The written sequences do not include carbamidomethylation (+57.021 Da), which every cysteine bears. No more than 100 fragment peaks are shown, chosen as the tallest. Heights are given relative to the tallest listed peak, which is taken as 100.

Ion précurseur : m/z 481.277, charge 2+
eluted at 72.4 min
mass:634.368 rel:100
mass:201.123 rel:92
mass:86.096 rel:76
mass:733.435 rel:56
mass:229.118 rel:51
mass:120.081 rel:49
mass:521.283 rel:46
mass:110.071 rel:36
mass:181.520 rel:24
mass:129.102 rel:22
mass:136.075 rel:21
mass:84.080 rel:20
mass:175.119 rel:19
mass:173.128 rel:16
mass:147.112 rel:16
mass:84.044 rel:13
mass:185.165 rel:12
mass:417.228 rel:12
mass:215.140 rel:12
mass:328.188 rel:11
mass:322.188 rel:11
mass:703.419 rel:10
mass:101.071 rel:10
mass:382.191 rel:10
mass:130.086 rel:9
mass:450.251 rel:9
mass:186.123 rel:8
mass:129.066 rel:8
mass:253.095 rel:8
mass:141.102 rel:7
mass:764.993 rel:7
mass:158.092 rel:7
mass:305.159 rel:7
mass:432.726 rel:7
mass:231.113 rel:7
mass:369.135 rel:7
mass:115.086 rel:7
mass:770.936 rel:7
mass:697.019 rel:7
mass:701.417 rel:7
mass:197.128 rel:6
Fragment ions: 634.368 is y(5)+, 201.123 is a(2)+, 86.096 is imm L/I, 733.435 is y(6)+, 229.118 is b(2)+, 120.081 is imm F, 521.283 is y(4)+, 175.119 is y(1)+, 84.044 is imm Q-NH3, 328.188 is b(3)+, 322.188 is y(2)+, 101.071 is imm Q, 450.251 is y(3)+, 158.092 is y(1)-NH3+, 305.159 is y(2)-NH3+
Matches: {"DLVLAQFR": "near certain, 99%"}
Modifications: none
Formula: C44H72N12O12
Calculated monoisotopic mass: 960.5393 Da
Bond coverage: 6 of 7
Protein match: Phosphodiesterase (TGME49_293000, A0A125YIU9)
Residues: 1843-1850
Species: Toxoplasma gondii
Neutral mass: 960.539 Da
Order not fixed by the main ion series: D1-L2

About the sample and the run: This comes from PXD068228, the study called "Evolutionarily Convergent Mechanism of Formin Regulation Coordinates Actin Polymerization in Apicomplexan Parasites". Species sampled: Toxoplasma gondii ME49. Sample details: strain: ME49; extract: in-gel tryptic digest. The proteins had been digested by trypsin. Acquisition was done on Orbitrap Eclipse.